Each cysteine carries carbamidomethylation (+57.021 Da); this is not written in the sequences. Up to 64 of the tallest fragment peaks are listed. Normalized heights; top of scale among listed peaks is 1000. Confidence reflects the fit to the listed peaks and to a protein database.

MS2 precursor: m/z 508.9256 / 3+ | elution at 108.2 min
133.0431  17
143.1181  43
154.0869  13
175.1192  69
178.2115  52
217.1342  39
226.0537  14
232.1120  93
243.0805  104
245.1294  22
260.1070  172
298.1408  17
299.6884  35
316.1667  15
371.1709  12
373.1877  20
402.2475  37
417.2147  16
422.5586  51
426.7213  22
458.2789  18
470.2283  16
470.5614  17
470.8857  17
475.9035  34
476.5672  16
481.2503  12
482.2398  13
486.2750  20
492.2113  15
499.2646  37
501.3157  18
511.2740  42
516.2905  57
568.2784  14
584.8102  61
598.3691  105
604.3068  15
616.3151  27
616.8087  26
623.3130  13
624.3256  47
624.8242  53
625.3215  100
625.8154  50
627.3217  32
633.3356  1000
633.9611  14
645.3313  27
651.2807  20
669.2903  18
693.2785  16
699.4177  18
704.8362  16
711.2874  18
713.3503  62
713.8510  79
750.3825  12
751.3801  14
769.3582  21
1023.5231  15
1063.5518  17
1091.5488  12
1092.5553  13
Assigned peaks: y12++ (633.3356) | b2 (260.1070) | a2 (232.1120) | y13++ isotope (713.8510) | y1 (175.1192) | y13++ (713.3503) | y11++ (584.8102) | y5 (516.2905) | y12-NH3++ (624.8242) | y12+++ (422.5586) | y12-H2O++ (624.3256) | y10++ (511.2740) | internal PF-CO (217.1342) | y5-NH3 (499.2646) | y4 (402.2475) | y13+++ (475.9035) | internal PF (245.1294) | internal PFAGI (486.2750) | internal PFAG (373.1877) | immonium C(cam) (133.0431) | y13-NH3++ (704.8362) | internal PFA (316.1667)
Best match: VCPFAGILENGAVR, carrying a sodium ion in place of a proton (+21.982 Da) at an undetermined site
ID confidence: 0.90

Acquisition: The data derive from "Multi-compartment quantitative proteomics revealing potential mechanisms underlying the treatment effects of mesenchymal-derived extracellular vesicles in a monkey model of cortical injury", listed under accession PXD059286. Taxon: Macaca mulatta. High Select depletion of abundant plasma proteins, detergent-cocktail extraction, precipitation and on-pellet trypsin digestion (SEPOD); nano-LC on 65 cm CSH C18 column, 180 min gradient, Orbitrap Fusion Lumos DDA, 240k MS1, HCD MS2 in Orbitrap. Sample details: material: depleted plasma; health: cortical injury of primary motor cortex; time: 14 days after injury (before second infusion). Protein digestion was performed with trypsin. For these measurements the instrument was Orbitrap Fusion Lumos and fragmentation was done by HCD.